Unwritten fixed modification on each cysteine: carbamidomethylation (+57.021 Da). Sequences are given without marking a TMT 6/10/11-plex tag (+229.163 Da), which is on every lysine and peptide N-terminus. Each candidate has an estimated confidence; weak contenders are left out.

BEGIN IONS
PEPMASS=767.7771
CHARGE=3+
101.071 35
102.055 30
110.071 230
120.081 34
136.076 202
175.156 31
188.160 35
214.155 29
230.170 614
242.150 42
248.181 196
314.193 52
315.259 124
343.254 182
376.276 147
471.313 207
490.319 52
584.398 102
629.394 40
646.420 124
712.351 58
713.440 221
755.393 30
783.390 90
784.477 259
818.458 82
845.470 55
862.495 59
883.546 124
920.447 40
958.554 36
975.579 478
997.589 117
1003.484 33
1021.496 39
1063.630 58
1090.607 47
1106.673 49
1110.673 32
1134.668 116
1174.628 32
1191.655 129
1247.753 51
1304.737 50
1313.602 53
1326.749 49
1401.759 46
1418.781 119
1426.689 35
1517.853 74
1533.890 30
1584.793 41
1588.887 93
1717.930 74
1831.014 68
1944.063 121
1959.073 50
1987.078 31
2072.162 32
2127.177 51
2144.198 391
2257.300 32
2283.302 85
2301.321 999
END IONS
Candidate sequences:
* LQLEAVNITDLSENRK, secure, 99%
Formula: C94[13C]8H175N25[15N]2O32
Precursor mass error: -0.5 ppm
Explained intensity: 67%
Bonds covered: 13 of 15
Protein: Interleukin-1 receptor antagonist protein (IL1RN, P18510)
Taxon: Homo sapiens
Order taken from the database: S12-E13, N14-R15
Labelled peaks:
2301.321: prec
230.170: whole tag
975.579: y6
784.477: b5
713.440: b4
471.313: b2
343.254: b1
376.276: y1
1191.655: y8
646.420: y3
315.259: a1
883.546: b6
1418.781: y10
997.589: b7
584.398: b3
1588.887: y12
1717.930: y13
1517.853: y11
1831.014: y14
862.495: y5
845.470: y5-NH3
1304.737: y9
1959.073: y15
1326.749: b10
1090.607: y7
1401.759: y10-NH3
242.150: internal QL
629.394: y3-NH3
958.554: y6-NH3
101.071: imm Q
1110.673: b8
1174.628: y8-NH3
102.055: imm E
214.155: internal QL-CO

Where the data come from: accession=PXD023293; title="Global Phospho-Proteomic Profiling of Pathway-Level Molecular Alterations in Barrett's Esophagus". The sample was obtained from Homo sapiens. The sample: material: esophageal biopsy; multiplexed: Barrett's esophagus, paired adjacent normal and non-Barrett's control biopsies. The peptides result from digestion with trypsin. These spectra were measured on Q Exactive HF-X. Note that fragments of known charge are reported as if singly charged.